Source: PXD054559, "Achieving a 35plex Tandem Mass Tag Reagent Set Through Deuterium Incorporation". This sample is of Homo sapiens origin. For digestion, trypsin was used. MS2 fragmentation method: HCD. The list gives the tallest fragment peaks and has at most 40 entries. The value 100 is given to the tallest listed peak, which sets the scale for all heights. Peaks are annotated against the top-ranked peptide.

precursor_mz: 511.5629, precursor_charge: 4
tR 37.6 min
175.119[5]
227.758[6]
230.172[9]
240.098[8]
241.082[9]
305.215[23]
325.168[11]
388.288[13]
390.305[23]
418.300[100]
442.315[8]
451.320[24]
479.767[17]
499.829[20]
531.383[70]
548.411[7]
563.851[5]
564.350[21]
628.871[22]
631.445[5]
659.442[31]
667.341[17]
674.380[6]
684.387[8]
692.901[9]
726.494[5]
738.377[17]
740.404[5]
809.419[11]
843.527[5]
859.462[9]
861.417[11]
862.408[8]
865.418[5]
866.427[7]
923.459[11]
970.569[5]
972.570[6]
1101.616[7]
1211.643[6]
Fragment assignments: 305.22: whole tag | 390.31: a1 | 418.30: b1 | 442.32: y2^2 | 451.32: y1 | 499.83: y3^2 | 531.38: b2 | 564.35: y4^2 | 628.87: y5^2 | 631.45: a3 | 659.44: b3 | 684.39: y6-NH3^2 | 692.90: y6^2
Sequence: [TMTpro]-LLQQEEDK[TMTpro]K[TMTpro]
Match probability: 99%
Other contenders: none in contention
Modified residues: a TMTpro tag on the N-terminus, a TMTpro tag on K8 and a TMTpro tag on K9; Molecular formula: C72[13C]21H158N16[15N]6O27; Mass error: +1.5 ppm; Intensity explained: 61%; Bond coverage: 8 of 8; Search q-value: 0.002; Protein's organism: Homo sapiens; Order not shown by the fragments: none